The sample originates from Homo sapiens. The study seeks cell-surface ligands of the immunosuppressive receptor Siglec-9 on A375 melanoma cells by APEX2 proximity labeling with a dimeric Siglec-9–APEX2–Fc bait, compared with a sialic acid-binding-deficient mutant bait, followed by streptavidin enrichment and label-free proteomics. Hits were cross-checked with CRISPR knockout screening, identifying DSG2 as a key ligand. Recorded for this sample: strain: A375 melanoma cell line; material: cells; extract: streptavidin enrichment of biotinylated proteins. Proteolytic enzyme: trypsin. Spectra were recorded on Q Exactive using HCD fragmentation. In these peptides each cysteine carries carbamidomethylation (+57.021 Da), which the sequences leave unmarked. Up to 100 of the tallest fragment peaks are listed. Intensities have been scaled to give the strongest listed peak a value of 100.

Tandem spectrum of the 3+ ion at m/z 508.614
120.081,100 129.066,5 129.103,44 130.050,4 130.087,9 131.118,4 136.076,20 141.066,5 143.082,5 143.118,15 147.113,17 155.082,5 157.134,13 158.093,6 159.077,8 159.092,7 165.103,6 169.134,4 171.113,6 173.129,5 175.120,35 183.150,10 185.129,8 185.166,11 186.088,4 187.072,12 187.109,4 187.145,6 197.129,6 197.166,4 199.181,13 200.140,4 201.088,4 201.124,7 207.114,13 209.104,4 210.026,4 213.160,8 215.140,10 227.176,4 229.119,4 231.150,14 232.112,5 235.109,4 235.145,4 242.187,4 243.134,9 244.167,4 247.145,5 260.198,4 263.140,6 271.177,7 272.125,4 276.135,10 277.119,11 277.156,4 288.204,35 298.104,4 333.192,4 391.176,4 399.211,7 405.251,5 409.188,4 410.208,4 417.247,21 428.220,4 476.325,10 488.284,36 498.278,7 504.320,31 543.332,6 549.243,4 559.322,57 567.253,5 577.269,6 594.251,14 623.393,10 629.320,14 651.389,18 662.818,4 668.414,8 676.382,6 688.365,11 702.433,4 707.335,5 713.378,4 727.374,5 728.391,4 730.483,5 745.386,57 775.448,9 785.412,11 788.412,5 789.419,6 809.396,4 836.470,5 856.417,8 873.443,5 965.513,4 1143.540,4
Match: KIYVFQGEAAEIR
Match probability: 0.99
Mods: none
Monoisotopic mass: 1522.8144 Da
Intensity explained: 56%
From protein: Chondroitin sulfate proteoglycan 4 (CSPG4, Q6UVK1)
Residues: 1246-1258
Taxon: Homo sapiens
Marked peaks:
120.081	imm F
136.076	imm Y
143.082	internal-AA
158.093	y1-NH3
159.077	internal-GE-CO
175.120	y1
186.088	internal-QG
187.072	internal-GE
201.088	internal-EA
215.140	internal-EI-CO
235.145	internal-YV-CO
242.187	b2
243.134	internal-EI
247.145	internal-VF
263.140	internal-YV
271.177	y2-NH3
272.125	internal-EAA
276.135	internal-FQ
277.156	internal-IY
288.204	y2
405.251	b3
410.208	internal-YVF
417.247	y3
428.220	y8-H2O++
476.325	a4
488.284	y4
504.320	b4
559.322	y5
623.393	a5
651.389	b5
688.365	y6
727.374	y7-H2O
745.386	y7
836.470	b7
856.417	y8-NH3
873.443	y8
965.513	b8